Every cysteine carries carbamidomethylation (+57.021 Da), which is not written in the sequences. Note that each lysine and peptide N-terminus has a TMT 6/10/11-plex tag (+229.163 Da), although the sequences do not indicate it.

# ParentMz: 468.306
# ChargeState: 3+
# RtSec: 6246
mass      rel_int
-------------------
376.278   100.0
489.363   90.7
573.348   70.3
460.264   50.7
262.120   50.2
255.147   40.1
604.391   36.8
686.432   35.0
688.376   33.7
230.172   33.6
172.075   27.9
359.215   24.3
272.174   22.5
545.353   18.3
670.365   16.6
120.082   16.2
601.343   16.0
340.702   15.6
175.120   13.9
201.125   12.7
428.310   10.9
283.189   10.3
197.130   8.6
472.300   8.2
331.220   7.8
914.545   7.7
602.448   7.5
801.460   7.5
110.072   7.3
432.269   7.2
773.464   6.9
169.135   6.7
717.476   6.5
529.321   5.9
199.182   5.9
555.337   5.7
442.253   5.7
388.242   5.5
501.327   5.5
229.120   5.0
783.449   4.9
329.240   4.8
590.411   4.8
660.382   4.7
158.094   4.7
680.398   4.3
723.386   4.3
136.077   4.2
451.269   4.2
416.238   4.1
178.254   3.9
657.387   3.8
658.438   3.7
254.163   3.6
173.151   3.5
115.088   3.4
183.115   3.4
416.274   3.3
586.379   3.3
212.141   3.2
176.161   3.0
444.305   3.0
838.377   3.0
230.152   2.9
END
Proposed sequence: ETILLDLK, 0.99
Chemical formula: C59[13C]8H117N11[15N]2O18
Explained intensity: 55%
Backbone bonds with an ion: 7 of 7
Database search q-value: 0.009
Protein match: Ribosomal silencing factor RsfS (rsfS, B8FUR4)
Protein's organism: Desulfitobacterium hafniense
Precursor neutral mass: 1401.896 Da
Order not fixed by the main ion series: none
Fragment assignments:
mz,ion
376.278,y1
489.363,y2
573.348,b3
460.264,b2
604.391,y3
686.432,b4
230.172,cleaved tag
359.215,b1
545.353,a3
201.125,LD-CO internal
331.220,a1
914.545,b6
432.269,a2
717.476,y4
555.337,b3-H2O
442.253,b2-H2O
229.120,LD internal
658.438,a4
586.379,y3-H2O

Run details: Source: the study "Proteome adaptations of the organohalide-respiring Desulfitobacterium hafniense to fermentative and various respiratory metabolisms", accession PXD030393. The sample was obtained from Desulfitobacterium hafniense DCB-2. Cell pellets sonicated, SDS-solubilised, FASP digestion with Lys-C/trypsin, TMT10plex labelling, pooled, OFF-Gel fractionation into 12 fractions; nano RP C18 LC on Orbitrap Fusion Lumos, top-speed DDA with HCD. Experimental condition: strain: DCB-2; material: cells; extract: OFF-Gel peptide fraction; fraction: 01. The protein sample was treated with trypsin for digestion. Acquired on Orbitrap Fusion Lumos with HCD.